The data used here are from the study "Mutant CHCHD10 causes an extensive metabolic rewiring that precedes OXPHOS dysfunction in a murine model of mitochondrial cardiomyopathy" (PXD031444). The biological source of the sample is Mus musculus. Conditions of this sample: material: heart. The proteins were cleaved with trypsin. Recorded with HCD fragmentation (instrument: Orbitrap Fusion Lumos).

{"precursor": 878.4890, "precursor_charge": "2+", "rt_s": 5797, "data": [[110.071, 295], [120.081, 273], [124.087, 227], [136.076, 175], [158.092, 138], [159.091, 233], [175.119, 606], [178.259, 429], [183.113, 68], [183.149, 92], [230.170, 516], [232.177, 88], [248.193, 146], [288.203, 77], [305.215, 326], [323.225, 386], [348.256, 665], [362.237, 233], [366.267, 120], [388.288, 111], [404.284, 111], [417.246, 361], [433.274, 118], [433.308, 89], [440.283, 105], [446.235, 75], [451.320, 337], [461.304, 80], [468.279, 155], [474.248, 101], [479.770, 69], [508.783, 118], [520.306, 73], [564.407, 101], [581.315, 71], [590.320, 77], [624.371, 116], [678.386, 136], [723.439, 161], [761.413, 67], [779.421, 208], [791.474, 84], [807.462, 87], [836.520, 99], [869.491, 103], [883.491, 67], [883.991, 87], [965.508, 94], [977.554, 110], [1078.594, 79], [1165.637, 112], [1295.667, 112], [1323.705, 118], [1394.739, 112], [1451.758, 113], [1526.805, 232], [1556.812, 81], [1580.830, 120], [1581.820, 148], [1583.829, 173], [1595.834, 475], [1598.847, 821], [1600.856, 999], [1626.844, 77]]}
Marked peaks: {"F immonium": 120.081, "y1-NH3": 158.092, "W immonium": 159.091, "y1": 175.119, "y2": 288.203, "intact tag": 305.215, "b1": 362.237, "b2": 433.274, "b3": 520.306, "b6-H2O": 761.413, "b6": 779.421, "y7": 791.474, "precursor-H2O++": 869.491, "b7": 965.508, "y8": 977.554, "b8": 1078.594, "y10": 1165.637, "y12": 1323.705, "y13": 1394.739}
Possible peptides:
#1 (+304.21)-GASASTWLTAFALR | confident
Modifications: a TMTpro tag on the N-terminus
Molecular formula: C74[13C]7H127N19[15N]2O22
Backbone bonds with an ion: 9 of 13
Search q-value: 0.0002
Taxon: Mus musculus
Precursor neutral mass: 1754.963 Da